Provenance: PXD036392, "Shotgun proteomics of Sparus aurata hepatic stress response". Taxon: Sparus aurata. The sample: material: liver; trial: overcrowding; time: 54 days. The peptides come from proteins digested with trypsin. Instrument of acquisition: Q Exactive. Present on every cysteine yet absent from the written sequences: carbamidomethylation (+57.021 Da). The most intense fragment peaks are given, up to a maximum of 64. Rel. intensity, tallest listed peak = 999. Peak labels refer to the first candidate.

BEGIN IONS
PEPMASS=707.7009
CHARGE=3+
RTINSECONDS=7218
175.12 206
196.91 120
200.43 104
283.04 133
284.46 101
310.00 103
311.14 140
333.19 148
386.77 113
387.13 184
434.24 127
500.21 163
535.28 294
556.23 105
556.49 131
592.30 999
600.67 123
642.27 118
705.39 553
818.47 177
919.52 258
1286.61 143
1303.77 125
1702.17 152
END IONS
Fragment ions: 175.12 [y1], 333.19 [y3], 434.24 [y4], 535.28 [y5], 592.30 [y6], 705.39 [y7], 818.47 [y8], 919.52 [y9], 387.13 [b4-H2O], 500.21 [b5-H2O]
Possible sequences:
1) EGSMLLVEGNTATLLGTTSAR - 90%
Mods: none
Formula: C88H153N25O33S
Calculated mass: 2120.0783 Da
Error: +1.2 ppm
Intensity explained: 64%
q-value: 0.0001
Taxon: Sparus aurata
Measured neutral mass: 2120.081 Da
Order taken from the database: E1-A12, S19-A20